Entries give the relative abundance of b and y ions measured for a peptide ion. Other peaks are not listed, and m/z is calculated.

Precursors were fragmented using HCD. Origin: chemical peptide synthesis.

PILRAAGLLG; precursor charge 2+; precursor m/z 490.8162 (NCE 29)
mz=189.123; i=53; annotation=y2
mz=211.144; i=10; annotation=b2
mz=311.705; i=3; annotation=b6++
mz=340.216; i=15; annotation=b7++
mz=396.758; i=39; annotation=b8++
mz=453.300; i=10; annotation=b9++
mz=480.329; i=3; annotation=b4
mz=551.366; i=1; annotation=b5
mz=622.404; i=4; annotation=b6
mz=657.404; i=2; annotation=y7
mz=679.425; i=23; annotation=b7
mz=770.488; i=17; annotation=y8
mz=792.509; i=100; annotation=b8
mz=883.572; i=5; annotation=y9

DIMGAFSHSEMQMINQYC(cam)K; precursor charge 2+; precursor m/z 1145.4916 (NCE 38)
mz=147.113; i=31; annotation=y1
mz=229.118; i=42; annotation=b2
mz=307.143; i=100; annotation=y2
mz=360.159; i=8; annotation=b3
mz=417.180; i=31; annotation=b4
mz=470.207; i=54; annotation=y3
mz=488.217; i=19; annotation=b5
mz=598.265; i=21; annotation=y4
mz=712.308; i=44; annotation=y5
mz=716.307; i=6; annotation=y11++
mz=825.392; i=21; annotation=y6
mz=859.377; i=11; annotation=b8
mz=946.409; i=12; annotation=b9
mz=956.433; i=9; annotation=y7
mz=1075.451; i=30; annotation=b10
mz=1084.491; i=9; annotation=y8
mz=1206.492; i=22; annotation=b11
mz=1334.550; i=25; annotation=b12

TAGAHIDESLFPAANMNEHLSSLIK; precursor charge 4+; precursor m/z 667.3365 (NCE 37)
mz=147.113; i=58; annotation=y1
mz=173.092; i=15; annotation=b2
mz=187.144; i=4; annotation=y3++
mz=230.114; i=4; annotation=b3
mz=260.197; i=31; annotation=y2
mz=373.281; i=5; annotation=y3
mz=399.248; i=5; annotation=y7++
mz=429.224; i=3; annotation=y11+++
mz=438.210; i=51; annotation=b5
mz=441.701; i=5; annotation=b9++
mz=460.313; i=13; annotation=y4
mz=508.933; i=32; annotation=y14+++
mz=520.790; i=4; annotation=y9++
mz=547.345; i=35; annotation=y5
mz=551.294; i=50; annotation=b6
mz=586.311; i=14; annotation=y10++
mz=620.304; i=4; annotation=b12++
mz=643.332; i=20; annotation=y11++
mz=660.429; i=27; annotation=y6
mz=666.321; i=31; annotation=b7
mz=678.851; i=32; annotation=y12++
mz=714.369; i=28; annotation=y13++
mz=762.896; i=49; annotation=y14++
mz=765.355; i=3; annotation=b22+++
mz=795.363; i=41; annotation=b8
mz=797.488; i=29; annotation=y7
mz=882.395; i=100; annotation=b9
mz=926.531; i=15; annotation=y8
mz=995.479; i=50; annotation=b10
mz=1040.573; i=28; annotation=y9
mz=1142.548; i=10; annotation=b11
mz=1171.614; i=8; annotation=y10
mz=1285.657; i=13; annotation=y11
mz=1356.694; i=10; annotation=y12
mz=1427.731; i=4; annotation=y13

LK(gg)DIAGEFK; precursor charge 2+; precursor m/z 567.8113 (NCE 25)
mz=147.113; i=15; annotation=y1
mz=294.181; i=30; annotation=y2
mz=356.229; i=15; annotation=b2
mz=471.256; i=12; annotation=b3
mz=480.245; i=14; annotation=y4
mz=511.269; i=33; annotation=y8++
mz=551.282; i=19; annotation=y5
mz=584.340; i=5; annotation=b4
mz=655.377; i=6; annotation=b5
mz=664.366; i=16; annotation=y6
mz=779.393; i=100; annotation=y7
mz=841.441; i=22; annotation=b7
mz=988.510; i=11; annotation=b8
mz=1021.531; i=16; annotation=y8